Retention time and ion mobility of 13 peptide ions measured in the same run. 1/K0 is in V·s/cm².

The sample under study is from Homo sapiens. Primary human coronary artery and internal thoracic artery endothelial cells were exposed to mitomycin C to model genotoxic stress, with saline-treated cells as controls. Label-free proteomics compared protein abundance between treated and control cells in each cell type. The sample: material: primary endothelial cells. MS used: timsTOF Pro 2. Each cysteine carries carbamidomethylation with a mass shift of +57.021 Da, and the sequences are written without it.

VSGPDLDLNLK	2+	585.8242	35.4	0.881
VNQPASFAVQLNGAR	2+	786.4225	31.2	1.025
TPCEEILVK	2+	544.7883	21.4	0.859
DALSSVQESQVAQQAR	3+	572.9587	20.5	0.861
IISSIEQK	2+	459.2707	12.7	0.788
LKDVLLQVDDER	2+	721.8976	28.6	1.030
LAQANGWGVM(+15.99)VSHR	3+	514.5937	20.0	0.814
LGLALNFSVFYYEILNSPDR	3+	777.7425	63.5	0.981
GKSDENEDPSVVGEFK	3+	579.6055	19.8	0.779
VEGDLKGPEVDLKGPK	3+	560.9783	20.3	0.832
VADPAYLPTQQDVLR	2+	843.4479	36.2	1.058
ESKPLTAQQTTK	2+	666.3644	6.6	0.941
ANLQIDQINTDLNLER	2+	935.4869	44.0	1.111